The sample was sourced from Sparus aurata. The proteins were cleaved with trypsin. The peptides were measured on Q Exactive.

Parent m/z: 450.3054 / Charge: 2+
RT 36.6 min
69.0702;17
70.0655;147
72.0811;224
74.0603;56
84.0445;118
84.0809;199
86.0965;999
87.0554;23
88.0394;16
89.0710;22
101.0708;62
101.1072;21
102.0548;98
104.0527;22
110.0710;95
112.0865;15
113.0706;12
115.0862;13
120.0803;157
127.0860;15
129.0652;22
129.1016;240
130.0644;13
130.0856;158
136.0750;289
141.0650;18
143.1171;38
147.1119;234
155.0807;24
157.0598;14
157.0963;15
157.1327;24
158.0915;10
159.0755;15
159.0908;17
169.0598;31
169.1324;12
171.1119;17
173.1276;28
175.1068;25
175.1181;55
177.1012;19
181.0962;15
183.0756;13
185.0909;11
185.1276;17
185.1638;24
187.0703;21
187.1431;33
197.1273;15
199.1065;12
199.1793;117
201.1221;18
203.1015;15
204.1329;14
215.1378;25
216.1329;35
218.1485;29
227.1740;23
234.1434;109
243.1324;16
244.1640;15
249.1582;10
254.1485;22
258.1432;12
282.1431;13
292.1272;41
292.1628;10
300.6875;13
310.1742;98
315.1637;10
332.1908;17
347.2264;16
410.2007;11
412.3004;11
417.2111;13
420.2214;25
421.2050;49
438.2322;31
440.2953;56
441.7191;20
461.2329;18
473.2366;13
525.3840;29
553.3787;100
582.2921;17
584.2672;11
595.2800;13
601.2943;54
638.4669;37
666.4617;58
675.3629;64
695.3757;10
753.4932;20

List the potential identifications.
RALVILSK (confidence 0.95)

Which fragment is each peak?
72.0811 V immonium | 84.0809 K-NH3 immonium | 86.0965 L/I immonium | 101.1072 K immonium | 112.0865 R-NH3 immonium | 129.1016 y(1)-H2O | 130.0856 y(1)-NH3 | 147.1119 y(1) | 216.1329 y(2)-H2O | 234.1434 y(2) | 347.2264 y(3) | 412.3004 a(4) | 440.2953 b(4) | 525.3840 a(5) | 553.3787 b(5) | 638.4669 a(6) | 666.4617 b(6) | 753.4932 b(7)

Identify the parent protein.
protein deglycase (PARK7, A0A671VZE2), residues 5 to 12.

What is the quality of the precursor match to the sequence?
The calculated m/z equals 450.3055; accordingly, the error equals -0.2 ppm.